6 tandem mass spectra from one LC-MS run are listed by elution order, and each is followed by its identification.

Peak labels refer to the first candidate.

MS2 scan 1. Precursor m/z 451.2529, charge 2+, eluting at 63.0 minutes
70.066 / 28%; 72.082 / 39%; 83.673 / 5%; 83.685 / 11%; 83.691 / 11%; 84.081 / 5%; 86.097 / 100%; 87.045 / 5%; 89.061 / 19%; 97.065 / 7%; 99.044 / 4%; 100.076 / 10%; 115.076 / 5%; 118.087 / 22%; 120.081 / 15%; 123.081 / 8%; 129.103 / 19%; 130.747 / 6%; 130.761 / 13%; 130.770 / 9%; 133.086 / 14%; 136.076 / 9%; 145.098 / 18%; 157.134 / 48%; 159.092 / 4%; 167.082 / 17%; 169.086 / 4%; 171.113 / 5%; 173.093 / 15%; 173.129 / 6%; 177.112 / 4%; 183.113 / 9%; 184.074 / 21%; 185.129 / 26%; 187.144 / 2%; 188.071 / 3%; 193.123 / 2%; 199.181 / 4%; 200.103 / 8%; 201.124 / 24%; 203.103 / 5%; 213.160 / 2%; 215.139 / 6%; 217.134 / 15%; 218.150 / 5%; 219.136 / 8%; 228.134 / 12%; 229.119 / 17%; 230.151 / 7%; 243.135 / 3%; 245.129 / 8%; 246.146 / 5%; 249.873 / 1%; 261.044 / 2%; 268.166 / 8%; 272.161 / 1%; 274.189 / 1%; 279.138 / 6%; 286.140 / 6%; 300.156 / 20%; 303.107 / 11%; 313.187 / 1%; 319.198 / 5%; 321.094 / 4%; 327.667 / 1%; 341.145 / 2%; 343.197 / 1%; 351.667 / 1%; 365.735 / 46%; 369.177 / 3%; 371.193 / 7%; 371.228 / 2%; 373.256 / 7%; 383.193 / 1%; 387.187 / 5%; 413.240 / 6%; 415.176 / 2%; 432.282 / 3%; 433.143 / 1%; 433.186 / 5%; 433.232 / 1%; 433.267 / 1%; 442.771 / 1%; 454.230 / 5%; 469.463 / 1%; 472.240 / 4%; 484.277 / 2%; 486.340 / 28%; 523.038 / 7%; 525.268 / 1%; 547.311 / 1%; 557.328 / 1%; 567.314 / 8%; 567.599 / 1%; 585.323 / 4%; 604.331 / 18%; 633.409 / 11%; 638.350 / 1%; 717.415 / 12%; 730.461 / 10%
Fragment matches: 118.087 (y1); 246.146 (y2); 185.129 (b2); 300.156 (b3); 413.240 (b4); 484.277 (b5); 585.323 (b6); 100.076 (y1-H2O); 228.134 (y2-H2O); 229.119 (y2-NH3); 472.240 (y5-NH3); 567.314 (b6-H2O); 638.350 (b7-H2O); 157.134 (a2); 272.161 (a3); 557.328 (a6); 371.193 (int(ADLA)); 72.082 (immonium V); 86.097 (immonium L/I)
Possible peptides:
  LADLATAQV, 99%
Mods: none
Backbone bonds with an ion: 7 of 8
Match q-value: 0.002
Observed mass: 900.491 Da

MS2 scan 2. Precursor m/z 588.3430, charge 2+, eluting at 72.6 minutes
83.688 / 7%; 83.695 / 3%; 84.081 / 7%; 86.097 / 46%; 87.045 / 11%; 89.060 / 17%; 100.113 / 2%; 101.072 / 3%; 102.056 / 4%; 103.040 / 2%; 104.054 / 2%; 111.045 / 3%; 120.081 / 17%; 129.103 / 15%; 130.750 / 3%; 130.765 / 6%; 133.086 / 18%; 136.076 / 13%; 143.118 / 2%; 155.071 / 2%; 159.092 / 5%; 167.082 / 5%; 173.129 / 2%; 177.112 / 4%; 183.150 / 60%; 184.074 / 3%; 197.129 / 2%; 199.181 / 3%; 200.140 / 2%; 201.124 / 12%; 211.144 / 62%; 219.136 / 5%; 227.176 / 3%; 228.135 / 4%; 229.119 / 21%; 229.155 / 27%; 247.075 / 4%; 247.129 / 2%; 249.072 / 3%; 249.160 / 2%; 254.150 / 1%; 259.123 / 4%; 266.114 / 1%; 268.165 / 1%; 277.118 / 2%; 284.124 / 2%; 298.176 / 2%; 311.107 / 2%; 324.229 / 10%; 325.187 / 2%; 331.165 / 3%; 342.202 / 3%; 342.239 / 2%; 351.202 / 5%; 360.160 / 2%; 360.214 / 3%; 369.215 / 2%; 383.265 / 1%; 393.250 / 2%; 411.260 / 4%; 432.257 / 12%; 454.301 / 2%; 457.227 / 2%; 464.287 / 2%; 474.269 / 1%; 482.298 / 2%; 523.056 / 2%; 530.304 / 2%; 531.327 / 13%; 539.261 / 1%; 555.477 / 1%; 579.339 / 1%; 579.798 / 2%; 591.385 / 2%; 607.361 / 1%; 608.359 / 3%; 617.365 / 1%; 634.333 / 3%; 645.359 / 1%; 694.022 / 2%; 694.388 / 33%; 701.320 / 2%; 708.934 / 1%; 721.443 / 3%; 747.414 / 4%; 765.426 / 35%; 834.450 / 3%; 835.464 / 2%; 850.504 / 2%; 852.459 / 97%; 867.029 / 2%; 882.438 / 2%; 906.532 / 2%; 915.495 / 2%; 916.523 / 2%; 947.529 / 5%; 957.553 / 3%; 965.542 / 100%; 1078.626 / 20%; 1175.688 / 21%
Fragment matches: 219.136 (y2); 432.257 (y4); 531.327 (y5); 694.388 (y6); 765.426 (y7); 852.459 (y8); 965.542 (y9); 1078.626 (y10); 211.144 (b2); 324.229 (b3); 411.260 (b4); 482.298 (b5); 645.359 (b6); 957.553 (b9); 201.124 (y2-H2O); 747.414 (y7-H2O); 834.450 (y8-H2O); 947.529 (y9-H2O); 474.269 (y9-H2O++); 393.250 (b4-H2O); 464.287 (b5-H2O); 183.150 (a2); 383.265 (a4); 454.301 (a5); 617.365 (a6); 579.339 (p-H2O++); 199.181 (int(LL-CO)); 227.176 (int(LL)); 86.097 (immonium L/I); 136.076 (immonium Y)
Possible peptides:
  PLLSAYVGRLS, 99%
Mods: none
Backbone bonds with an ion: 8 of 10
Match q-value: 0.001
Observed mass: 1174.671 Da

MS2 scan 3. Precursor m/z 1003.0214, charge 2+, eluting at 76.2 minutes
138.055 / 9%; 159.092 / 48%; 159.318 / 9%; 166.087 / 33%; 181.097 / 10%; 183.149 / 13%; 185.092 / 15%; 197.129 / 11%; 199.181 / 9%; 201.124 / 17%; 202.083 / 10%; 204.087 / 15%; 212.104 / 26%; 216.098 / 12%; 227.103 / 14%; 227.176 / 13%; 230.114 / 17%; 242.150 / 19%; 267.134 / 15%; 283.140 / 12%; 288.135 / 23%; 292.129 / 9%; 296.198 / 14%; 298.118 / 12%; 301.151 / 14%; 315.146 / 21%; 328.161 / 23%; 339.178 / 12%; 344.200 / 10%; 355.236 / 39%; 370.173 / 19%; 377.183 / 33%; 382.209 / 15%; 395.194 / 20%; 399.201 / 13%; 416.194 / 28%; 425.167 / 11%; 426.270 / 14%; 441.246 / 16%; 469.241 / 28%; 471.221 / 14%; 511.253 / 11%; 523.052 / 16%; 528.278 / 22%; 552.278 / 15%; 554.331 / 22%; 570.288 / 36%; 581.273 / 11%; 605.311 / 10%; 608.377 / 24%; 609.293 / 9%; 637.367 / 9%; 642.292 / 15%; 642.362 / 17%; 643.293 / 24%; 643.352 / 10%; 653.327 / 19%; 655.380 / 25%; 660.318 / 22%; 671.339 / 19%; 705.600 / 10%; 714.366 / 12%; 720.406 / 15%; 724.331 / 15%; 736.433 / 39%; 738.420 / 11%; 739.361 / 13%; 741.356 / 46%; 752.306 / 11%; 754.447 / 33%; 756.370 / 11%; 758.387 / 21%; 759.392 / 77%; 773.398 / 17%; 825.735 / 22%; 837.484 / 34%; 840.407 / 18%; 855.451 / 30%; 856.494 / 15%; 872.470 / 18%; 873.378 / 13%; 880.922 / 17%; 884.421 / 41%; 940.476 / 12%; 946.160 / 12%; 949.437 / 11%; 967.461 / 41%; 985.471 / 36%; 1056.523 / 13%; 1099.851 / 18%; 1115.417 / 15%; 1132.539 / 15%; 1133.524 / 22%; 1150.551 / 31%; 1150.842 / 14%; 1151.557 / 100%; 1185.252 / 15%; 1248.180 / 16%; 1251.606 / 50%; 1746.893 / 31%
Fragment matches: 166.087 (y1); 267.134 (y2); 395.194 (y3); 581.273 (y4); 1150.551 (y10); 1251.606 (y11); 227.176 (b2); 355.236 (b3); 426.270 (b4); 554.331 (b5); 655.380 (b6); 754.447 (b7); 377.183 (y3-H2O); 949.437 (y8-NH3); 1132.539 (y10-H2O); 1133.524 (y10-NH3); 637.367 (b6-H2O); 736.433 (b7-H2O); 837.484 (b8-H2O); 199.181 (a2); 283.140 (int(AQT-H2O)); 301.151 (int(AQT)); 328.161 (int(QAQ)); 370.173 (int(PSGQ)); 416.194 (int(TWQ)); 441.246 (int(IQAQ)); 469.241 (int(PSGQV)); 570.288 (int(PSGQVT)); 159.092 (immonium W)
Possible peptides:
  LIQAQTVTPSGQVTWQTF, 99%
Mods: none
Backbone bonds with an ion: 11 of 17
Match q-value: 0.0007
Observed mass: 2004.028 Da

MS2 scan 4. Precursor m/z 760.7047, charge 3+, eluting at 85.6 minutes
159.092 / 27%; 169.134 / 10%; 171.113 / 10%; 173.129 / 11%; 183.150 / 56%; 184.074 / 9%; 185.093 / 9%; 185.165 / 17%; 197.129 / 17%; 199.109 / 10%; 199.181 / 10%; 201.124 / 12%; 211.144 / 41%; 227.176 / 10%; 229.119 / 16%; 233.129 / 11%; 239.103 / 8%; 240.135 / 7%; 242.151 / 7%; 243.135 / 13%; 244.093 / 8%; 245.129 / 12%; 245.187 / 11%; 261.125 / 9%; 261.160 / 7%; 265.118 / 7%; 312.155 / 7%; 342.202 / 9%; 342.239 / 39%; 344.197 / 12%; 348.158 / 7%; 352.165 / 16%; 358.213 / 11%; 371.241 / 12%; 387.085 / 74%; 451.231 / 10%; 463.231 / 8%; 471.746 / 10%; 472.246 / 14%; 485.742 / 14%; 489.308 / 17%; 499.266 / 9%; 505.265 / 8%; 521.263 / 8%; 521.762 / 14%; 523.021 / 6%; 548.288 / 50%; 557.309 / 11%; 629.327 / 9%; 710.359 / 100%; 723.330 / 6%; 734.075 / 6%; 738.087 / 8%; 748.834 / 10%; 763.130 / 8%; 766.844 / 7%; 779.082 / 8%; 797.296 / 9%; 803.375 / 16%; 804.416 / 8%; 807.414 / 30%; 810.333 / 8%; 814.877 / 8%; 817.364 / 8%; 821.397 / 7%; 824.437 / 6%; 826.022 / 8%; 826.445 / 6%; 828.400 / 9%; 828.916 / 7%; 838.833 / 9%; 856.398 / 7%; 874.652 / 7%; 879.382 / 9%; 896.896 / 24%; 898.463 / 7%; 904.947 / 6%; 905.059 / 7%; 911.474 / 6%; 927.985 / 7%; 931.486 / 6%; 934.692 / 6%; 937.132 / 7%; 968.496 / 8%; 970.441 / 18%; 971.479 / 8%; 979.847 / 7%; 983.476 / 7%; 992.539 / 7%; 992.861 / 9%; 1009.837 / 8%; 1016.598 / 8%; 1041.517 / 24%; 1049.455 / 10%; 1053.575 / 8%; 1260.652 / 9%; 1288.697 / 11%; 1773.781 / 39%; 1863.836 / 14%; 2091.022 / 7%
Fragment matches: 245.187 (y2); 342.239 (y3); 489.308 (y4); 499.266 (b5); 710.359 (b7); 807.414 (b8); 485.742 (b9++); 1041.517 (b10); 521.263 (b10++); 227.176 (y2-H2O); 1773.781 (b17-H2O); 348.158 (int(SLM(+15.99))); 358.213 (int(FPI))
Possible peptides:
  SGPRTPNPYASDNSSLM(+15.99)FPIL, 90%
Mods: oxidation on M17
Backbone bonds with an ion: 8 of 20
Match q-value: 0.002
Observed mass: 2279.092 Da

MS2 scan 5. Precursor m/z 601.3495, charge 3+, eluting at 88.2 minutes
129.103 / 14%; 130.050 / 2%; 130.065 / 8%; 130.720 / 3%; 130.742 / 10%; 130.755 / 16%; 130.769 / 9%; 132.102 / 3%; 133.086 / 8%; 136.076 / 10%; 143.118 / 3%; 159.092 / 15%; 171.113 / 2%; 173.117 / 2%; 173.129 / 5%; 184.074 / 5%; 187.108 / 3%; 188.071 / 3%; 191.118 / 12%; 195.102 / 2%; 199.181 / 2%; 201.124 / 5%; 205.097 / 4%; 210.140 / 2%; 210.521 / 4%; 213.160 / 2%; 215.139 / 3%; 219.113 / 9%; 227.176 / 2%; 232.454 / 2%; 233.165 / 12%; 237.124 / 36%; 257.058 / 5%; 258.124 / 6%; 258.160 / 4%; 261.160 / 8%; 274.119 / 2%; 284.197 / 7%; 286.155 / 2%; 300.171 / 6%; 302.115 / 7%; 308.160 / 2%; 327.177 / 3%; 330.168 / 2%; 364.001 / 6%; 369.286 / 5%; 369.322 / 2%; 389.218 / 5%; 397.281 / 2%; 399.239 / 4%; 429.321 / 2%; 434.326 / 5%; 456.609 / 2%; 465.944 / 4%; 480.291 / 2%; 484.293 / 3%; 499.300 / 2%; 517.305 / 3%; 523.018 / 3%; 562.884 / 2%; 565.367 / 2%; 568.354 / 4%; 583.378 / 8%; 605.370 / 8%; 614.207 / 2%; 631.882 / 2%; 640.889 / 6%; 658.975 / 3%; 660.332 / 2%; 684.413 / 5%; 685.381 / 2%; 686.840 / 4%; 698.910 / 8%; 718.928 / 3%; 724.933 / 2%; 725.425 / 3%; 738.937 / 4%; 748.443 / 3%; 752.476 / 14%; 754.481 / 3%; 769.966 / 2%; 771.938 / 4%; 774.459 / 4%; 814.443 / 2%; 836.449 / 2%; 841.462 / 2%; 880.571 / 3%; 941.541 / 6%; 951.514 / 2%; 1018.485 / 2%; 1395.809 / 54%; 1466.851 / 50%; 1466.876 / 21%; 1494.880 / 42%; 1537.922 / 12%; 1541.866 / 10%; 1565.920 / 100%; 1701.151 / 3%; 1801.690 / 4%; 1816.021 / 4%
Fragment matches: 237.124 (y2); 308.160 (y3); 327.177 (b3); 568.354 (b5); 752.476 (b7); 880.571 (b8); 605.370 (b11++); 1395.809 (b12); 1494.880 (b13); 1565.920 (b14); 219.113 (y2-H2O); 389.218 (y4-H2O); 738.937 (b13-H2O++); 774.459 (b14-H2O++); 1466.876 (a13); 1537.922 (a14); 330.168 (int(TID)); 159.092 (immonium W)
Possible peptides:
  (+42.01)-AGRKLALKTIDWVAFA, 99%
Mods: acetylation on the N-terminus
Backbone bonds with an ion: 8 of 15
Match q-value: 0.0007
Observed mass: 1801.027 Da

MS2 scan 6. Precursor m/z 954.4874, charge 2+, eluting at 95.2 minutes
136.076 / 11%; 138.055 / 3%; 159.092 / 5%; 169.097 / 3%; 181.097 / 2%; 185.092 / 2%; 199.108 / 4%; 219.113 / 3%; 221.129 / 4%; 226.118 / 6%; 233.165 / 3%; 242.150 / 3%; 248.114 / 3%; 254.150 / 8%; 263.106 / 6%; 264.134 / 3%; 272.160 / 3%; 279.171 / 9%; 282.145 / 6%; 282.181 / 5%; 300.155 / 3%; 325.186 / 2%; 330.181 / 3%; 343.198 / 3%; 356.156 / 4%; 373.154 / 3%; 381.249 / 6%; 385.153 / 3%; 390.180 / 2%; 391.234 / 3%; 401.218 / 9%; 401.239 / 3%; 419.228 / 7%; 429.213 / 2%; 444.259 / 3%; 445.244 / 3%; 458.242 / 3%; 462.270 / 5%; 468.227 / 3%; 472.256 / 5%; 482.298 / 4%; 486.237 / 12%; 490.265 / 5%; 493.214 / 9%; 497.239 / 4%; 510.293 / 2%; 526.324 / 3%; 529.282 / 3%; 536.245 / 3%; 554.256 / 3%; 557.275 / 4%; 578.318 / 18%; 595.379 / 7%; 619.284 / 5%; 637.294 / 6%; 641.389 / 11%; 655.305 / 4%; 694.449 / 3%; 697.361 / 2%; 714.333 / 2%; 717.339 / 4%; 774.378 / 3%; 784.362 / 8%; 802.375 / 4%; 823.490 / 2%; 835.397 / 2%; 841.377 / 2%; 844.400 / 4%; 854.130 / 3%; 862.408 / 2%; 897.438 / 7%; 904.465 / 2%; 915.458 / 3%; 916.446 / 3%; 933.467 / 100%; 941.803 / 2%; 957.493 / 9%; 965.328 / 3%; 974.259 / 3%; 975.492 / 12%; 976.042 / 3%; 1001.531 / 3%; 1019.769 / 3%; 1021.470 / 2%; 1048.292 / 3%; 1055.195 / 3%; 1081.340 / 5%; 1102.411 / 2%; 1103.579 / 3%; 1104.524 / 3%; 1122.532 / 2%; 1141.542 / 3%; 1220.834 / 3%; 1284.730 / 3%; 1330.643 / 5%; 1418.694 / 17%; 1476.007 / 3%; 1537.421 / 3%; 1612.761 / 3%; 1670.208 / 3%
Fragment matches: 279.171 (y2); 578.318 (y5); 933.467 (y10); 1103.579 (y12); 1418.694 (y15); 272.160 (b3); 419.228 (b4); 490.265 (b5); 862.408 (b9); 975.492 (b10); 1330.643 (b15); 915.458 (y10-H2O); 254.150 (b3-H2O); 401.218 (b4-H2O); 472.256 (b5-H2O); 844.400 (b9-H2O); 957.493 (b10-H2O); 391.234 (a4); 462.270 (a5); 169.097 (int(AP)); 181.097 (int(PT-H2O)); 185.092 (int(PS)); 199.108 (int(PT)); 219.113 (int(FA)); 282.145 (int(PTT-H2O)); 300.155 (int(PTT)); 325.186 (int(GLPG)); 356.156 (int(PGGGS)); 373.154 (int(PSMG)); 486.237 (int(PSMGL))
Possible peptides:
  ASLFAPSMGLPGGGSPTTFL, 90%
Mods: none
Backbone bonds with an ion: 8 of 19
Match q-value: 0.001
Observed mass: 1906.960 Da

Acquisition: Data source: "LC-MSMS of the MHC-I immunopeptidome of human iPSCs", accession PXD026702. Sample source (organism): Homo sapiens. The study profiles MHC class I-presented peptides of human induced pluripotent stem cells to find pluripotency-associated peptides that could serve as shared tumor-specific antigens. Three iPSC lines were analysed either untreated or after interferon gamma treatment to raise MHC-I levels, each in two technical injections. Cell pellets lysed in detergent buffer, MHC-I complexes immunoprecipitated with W6/32 beads, acid-eluted, peptides desalted on C18 stage tips; nanoLC C18 (56 or 106 min gradient) on Q Exactive HF, positive mode, top-20 DDA. Experimental condition: strain: Fibro-iPSC; material: cells; treatment: untreated; extract: MHC class I immunoprecipitation (W6/32). No protease was used to prepare these peptides. The instrument was Q Exactive HF.